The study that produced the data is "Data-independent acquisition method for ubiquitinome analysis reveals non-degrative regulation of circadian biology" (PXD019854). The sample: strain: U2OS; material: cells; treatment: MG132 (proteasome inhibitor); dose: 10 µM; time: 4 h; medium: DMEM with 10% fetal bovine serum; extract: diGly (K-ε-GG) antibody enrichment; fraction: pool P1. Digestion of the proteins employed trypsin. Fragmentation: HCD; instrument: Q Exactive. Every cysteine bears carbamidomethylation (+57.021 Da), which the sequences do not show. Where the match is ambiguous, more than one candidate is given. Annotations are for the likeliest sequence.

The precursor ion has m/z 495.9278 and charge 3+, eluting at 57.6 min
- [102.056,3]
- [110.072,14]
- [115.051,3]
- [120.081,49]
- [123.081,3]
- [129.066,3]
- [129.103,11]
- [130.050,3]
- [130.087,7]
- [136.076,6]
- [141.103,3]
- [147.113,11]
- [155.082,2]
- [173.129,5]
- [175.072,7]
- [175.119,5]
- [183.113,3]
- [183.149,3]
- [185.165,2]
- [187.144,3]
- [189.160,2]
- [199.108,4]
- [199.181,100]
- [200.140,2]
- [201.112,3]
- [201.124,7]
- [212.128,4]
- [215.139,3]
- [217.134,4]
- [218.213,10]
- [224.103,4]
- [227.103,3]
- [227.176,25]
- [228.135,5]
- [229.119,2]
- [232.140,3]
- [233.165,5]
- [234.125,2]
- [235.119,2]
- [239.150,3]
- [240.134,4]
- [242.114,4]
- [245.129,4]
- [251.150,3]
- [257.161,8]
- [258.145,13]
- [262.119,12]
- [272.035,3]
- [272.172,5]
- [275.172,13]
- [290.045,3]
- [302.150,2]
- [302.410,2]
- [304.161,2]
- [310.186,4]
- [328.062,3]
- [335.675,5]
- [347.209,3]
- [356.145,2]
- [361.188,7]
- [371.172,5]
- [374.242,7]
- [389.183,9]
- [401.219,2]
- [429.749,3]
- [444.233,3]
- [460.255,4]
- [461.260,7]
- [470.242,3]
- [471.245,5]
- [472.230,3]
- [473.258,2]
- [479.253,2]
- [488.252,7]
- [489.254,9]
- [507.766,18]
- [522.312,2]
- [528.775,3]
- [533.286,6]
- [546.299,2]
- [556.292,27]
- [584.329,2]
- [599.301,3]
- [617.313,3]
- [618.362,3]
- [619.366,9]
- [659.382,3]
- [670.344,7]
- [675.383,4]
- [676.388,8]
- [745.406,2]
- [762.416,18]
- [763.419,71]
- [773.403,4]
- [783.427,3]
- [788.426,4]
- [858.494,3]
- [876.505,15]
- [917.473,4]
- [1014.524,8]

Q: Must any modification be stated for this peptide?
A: Yes, this peptide carries a diglycine remnant of ubiquitin on K10.

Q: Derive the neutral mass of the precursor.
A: (m/z − 1.00728) × 3 = 1484.762 Da.

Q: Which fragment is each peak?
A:
175.119  y1 +R
304.161  y2 +E
546.299  y3 +K[+114.0429]
659.382  y4 +I
788.426  y5 +E
917.473  y6 +E
1014.524  y7 +P
507.766  y7++
556.292  y8++ +P
115.051  b2 +GG
262.119  b3 +F
234.125  a3
102.056  imm. E
120.081  imm. F

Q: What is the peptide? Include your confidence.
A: GGFLPPEEIK[+114.0429]ER (confident, 99%)

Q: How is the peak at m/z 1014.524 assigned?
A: The ion y7 accounts for m/z 1014.524: the last 7 residues (PEEIKER), charge 1+.